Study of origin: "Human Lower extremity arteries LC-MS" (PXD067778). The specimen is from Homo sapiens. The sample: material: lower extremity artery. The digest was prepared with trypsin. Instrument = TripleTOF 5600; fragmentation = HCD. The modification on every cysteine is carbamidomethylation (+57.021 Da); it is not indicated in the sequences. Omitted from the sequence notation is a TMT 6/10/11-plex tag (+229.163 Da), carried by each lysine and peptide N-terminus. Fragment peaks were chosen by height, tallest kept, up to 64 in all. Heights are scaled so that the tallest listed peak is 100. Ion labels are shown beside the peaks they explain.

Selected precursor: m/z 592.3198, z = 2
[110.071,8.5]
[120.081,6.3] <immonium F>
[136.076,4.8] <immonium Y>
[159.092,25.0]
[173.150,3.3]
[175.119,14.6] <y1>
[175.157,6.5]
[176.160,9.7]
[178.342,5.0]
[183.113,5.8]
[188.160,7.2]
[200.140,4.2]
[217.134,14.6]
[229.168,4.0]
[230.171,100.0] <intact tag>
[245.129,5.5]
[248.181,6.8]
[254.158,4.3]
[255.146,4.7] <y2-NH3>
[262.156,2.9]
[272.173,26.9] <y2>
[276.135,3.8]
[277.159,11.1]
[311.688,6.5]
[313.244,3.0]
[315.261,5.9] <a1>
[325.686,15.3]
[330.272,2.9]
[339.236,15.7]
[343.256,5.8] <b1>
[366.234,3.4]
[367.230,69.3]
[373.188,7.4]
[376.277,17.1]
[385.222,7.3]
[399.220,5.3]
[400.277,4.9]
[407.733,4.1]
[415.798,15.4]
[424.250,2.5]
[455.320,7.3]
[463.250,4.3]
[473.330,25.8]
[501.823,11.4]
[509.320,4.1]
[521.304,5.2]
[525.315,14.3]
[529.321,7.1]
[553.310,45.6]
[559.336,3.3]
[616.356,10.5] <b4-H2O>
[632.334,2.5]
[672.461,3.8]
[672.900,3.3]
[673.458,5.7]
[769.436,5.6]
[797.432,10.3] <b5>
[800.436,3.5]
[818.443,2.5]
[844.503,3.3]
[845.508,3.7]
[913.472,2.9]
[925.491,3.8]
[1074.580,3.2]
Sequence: IFGSYDPR [90%]
PTMs: only the fixed ones
Theoretical neutral mass: 1182.6236 Da
Error: +1.2 ppm
Explained intensity: 28%
Protein: Cathepsin G (CTSG, P08311)
Organism: Homo sapiens
Observed mass: 1182.625 Da
Residues whose order the peaks leave open: F2-Y5